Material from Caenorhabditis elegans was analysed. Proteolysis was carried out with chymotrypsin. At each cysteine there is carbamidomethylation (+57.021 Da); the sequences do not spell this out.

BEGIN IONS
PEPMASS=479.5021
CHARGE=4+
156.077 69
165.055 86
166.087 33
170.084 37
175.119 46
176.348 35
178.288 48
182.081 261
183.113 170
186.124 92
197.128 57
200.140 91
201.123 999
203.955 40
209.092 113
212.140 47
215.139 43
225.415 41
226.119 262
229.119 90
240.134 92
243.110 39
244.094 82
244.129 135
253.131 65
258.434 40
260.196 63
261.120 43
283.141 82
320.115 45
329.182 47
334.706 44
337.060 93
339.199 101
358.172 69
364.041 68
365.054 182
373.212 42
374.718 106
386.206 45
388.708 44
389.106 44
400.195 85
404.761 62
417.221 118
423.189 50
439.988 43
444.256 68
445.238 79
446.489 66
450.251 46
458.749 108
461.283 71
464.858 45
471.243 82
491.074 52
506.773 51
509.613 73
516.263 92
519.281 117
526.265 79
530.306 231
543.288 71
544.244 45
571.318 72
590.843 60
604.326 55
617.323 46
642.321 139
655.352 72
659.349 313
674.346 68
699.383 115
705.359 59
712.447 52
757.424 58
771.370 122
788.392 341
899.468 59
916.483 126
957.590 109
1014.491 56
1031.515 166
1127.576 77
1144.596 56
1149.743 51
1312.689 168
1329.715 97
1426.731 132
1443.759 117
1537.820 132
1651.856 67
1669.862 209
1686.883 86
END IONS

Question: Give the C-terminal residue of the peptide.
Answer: Residue: asparagine (N).

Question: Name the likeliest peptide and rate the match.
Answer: DLDKNGKIDKEELRQN (99%)

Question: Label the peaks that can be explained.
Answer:
186.12 → internal GK
201.12 → a2
229.12 → b2
243.11 → y2-H2O
244.09 → y2-NH3
244.13 → internal DK
261.12 → y2
358.17 → internal DKN
386.21 → b7^2+
400.20 → y3-NH3
417.22 → y3
458.75 → y7^2+
516.26 → y8^2+
530.31 → y4
642.32 → y5-NH3
659.35 → y5
771.37 → y6-NH3
788.39 → y6
899.47 → y7-NH3
916.48 → y7
1014.49 → y8-NH3
1031.52 → y8
1127.58 → y9-NH3
1144.60 → y9
1312.69 → y11-NH3
1329.72 → y11
1426.73 → y12-NH3
1443.76 → y12
1669.86 → y14-NH3
1686.88 → y14